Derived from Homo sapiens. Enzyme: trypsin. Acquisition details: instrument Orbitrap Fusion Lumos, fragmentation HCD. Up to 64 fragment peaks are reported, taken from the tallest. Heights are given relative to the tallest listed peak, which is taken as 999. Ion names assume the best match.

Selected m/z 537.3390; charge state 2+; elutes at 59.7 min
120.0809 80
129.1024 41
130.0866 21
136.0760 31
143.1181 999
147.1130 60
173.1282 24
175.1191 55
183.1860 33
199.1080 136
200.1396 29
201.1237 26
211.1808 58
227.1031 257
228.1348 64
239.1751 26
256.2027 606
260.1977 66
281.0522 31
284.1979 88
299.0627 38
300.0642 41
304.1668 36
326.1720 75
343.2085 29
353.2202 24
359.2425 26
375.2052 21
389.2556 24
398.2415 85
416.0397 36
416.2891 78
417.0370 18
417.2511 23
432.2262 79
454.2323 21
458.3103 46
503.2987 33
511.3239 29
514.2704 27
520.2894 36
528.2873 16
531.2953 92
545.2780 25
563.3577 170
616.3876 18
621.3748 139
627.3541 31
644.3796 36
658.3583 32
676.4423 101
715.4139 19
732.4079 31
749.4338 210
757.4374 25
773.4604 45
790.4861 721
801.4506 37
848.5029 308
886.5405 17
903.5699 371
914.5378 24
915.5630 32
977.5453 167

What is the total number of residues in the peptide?
A total of 9 residues.

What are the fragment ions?
147.1130,y1+
260.1977,y2+
416.2891,y4+
563.3577,y5+
676.4423,y6+
790.4861,y7+
903.5699,y8+
284.1979,b2+
398.2415,b3+
511.3239,b4+
715.4139,b6+
129.1024,y1-H2O+
130.0866,y1-NH3+
773.4604,y7-NH3+
886.5405,y8-NH3+
143.1181,a1+
256.2027,a2+
200.1396,int. LN-CO
228.1348,int. LN
304.1668,int. FGV
375.2052,int. NIF
417.2511,int. IFGV
432.2262,int. NIFG
120.0809,Imm-F

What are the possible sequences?
#1 [Carbamidomethyl]-ILNIFGVIK - 85%
#2 another sequence or form - 15%

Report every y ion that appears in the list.
y1, y2, y4, y5, y6, y7 and y8.

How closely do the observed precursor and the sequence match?
-0.9 ppm, based on a calculated m/z of 537.3395.